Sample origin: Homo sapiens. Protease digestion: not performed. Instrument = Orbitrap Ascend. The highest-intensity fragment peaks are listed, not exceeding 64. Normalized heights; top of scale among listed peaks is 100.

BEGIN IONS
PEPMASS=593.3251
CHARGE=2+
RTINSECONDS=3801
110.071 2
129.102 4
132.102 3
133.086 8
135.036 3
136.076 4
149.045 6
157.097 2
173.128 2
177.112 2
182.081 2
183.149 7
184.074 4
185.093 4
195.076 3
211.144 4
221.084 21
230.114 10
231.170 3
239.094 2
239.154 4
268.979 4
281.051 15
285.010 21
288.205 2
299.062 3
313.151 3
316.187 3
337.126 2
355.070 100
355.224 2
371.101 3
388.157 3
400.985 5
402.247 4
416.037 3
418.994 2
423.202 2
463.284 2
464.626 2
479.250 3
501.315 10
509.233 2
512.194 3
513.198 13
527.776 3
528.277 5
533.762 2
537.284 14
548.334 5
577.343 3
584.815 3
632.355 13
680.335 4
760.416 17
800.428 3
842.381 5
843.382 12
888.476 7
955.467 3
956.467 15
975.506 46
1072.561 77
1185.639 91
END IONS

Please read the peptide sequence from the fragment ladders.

At charge 2+, a precursor m/z of 593.3251 gives a neutral mass of 1184.636 Da.

Reading from the C-terminal end, the y series starts at water plus a proton (19.018):
y1 132.102: +113.084 = L/I
y2 288.205: +156.103 = R
y3 402.247: +114.042 = N
y4 501.315: +99.068 = V
y5 632.355: +131.040 = M
y6 760.416: +128.061 = Q
y7 888.476: +128.060 = Q
y8 975.506: +87.030 = S
y9 1072.561: +97.055 = P
From the final y ion to the full peptide (MH+): 113.08 = L/I

Record: peptide LPSQQMVNRL, matched; mass 1184.634 Da, calculated. The ladders do not distinguish L from I.

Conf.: near certain, 99%
Annotation: y1 132.10; y2 288.21; y3 402.25; y4 501.32; y5 632.36; y6 760.42; y7 888.48; y8 975.51; y9 1072.56; b2 211.14; b9²⁺ 527.78; y8-H2O²⁺ 479.25; a2 183.15; precursor-NH3²⁺ 584.82; precursor 1185.64; internal PSQ 313.15